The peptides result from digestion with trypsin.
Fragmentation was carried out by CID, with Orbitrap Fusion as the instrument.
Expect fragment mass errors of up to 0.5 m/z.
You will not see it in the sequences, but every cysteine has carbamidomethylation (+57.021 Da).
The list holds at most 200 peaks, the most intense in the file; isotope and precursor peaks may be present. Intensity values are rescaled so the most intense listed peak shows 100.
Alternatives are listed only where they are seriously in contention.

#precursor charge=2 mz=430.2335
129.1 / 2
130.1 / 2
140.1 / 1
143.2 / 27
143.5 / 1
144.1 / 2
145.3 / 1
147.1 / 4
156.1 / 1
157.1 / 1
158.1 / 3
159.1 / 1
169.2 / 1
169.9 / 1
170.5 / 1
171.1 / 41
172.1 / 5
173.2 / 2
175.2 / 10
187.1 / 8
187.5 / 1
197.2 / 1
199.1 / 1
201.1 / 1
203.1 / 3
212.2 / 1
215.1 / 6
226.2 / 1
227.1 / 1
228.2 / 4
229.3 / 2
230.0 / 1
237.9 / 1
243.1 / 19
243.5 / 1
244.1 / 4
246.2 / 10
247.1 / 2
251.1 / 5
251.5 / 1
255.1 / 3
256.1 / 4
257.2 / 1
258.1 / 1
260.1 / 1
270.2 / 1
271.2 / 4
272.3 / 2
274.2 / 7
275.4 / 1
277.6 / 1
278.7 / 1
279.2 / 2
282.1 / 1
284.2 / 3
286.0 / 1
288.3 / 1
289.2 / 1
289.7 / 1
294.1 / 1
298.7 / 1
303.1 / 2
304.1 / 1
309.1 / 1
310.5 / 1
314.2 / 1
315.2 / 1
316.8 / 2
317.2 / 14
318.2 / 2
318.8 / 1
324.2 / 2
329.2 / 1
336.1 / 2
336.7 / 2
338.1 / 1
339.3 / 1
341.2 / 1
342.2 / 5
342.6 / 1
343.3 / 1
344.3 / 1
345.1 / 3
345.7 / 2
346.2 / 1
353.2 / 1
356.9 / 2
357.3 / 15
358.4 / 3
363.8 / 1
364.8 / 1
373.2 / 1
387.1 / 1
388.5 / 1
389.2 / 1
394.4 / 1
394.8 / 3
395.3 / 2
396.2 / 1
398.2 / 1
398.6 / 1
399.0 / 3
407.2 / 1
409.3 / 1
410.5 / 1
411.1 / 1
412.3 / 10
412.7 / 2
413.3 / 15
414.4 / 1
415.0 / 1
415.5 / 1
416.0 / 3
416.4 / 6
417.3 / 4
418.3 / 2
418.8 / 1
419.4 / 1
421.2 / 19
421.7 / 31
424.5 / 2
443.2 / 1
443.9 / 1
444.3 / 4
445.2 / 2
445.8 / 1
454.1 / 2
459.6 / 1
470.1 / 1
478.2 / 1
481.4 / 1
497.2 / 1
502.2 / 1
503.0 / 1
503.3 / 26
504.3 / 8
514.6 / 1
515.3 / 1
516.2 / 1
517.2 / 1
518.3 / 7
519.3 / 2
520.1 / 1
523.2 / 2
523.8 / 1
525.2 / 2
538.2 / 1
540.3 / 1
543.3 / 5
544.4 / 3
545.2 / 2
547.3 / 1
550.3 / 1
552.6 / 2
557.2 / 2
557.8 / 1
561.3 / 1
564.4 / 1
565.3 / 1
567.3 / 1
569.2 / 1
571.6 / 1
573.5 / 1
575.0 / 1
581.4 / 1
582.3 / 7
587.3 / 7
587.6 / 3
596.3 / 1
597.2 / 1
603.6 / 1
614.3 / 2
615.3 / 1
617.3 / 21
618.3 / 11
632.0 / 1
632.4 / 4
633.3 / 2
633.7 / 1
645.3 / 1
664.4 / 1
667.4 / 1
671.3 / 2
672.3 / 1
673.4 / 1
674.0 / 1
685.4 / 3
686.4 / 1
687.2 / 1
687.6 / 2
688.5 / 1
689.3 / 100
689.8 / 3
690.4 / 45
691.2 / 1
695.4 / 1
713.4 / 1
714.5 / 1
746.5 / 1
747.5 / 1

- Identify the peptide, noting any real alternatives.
  AVGESVAAR
Probability correct: 99%

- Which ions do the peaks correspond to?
  175.2	y1 +R
246.2	y2 +A
317.2	y3 +A
503.3	y5 +SV
632.4	y6 +E
689.3	y7 +G
171.1	b2 +AV
357.3	b4 +GE
444.3	b5 +S
543.3	b6 +V
685.4	b8 +AA
158.1	y1-NH3
143.2	a2
421.2	precursor-H2O(2+)
358.4	b4+i
504.3	y5+i
633.3	y6+i
686.4	b8+i

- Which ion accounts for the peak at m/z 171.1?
  The ion b2 gives the peak at m/z 171.1; it corresponds to the first 2 residues (AV), charge 1+.

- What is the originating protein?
  Arp2/3 complex 34 kDa subunit (AB1Y20_023017, A0AB34JCU1), residues 17 to 25.

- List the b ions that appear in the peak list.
  b2, b4, b5, b6 and b8.